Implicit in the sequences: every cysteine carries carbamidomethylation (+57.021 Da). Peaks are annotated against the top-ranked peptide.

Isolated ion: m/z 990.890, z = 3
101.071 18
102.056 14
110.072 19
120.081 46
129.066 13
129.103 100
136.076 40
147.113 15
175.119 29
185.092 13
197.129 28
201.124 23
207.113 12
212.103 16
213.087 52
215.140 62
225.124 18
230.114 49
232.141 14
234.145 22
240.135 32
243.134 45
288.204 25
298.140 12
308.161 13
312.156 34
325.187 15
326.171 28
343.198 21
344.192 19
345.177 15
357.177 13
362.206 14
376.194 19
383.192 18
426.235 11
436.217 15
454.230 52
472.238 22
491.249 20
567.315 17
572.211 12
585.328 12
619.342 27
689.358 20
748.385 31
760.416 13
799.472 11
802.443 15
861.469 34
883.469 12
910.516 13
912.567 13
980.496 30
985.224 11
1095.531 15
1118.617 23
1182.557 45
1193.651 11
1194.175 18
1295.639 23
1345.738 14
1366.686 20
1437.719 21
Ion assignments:
147.113: y1
234.145: y2
362.206: y3
491.249: y4
619.342: y5
748.385: y6
861.469: y7
1118.617: y9
1345.738: y11
1193.651: y20 2+
243.134: b2
472.238: b4
585.328: b5
129.103: y1-H2O
344.192: y3-H2O
345.177: y3-NH3
225.124: b2-H2O
326.171: b3-H2O
454.230: b4-H2O
567.315: b5-H2O
102.056: a1
215.140: a2
985.224: precursor-NH3 3+
325.187: int LTQ-H2O
343.198: int LTQ
357.177: int LEN
101.071: Imm-Q
Top hit: ELTQIKQKVDSLLENLEKIEKEQSK
Confidence: 0.90
Lower-ranked matches: none
Modifications: none; Theoretical neutral mass: 2969.6285 Da; Share of listed intensity explained: 46%; Cleavages seen: 12 of 24; Neutral mass: 2969.648 Da; Order not shown by the fragments: E1-L2, T3-Q4, K6-E14, N15-L16, E17-K18

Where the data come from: In terms of species, the sample is from Homo sapiens. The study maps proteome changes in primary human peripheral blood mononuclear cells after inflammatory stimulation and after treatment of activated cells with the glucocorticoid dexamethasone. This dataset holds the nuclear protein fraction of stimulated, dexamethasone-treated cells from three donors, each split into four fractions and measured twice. The sample: material: peripheral blood mononuclear cells; treatment: inflammatory stimulation plus dexamethasone; extract: nuclear proteins; method: Q Exactive LC-MS/MS. The peptide ions were fragmented by HCD.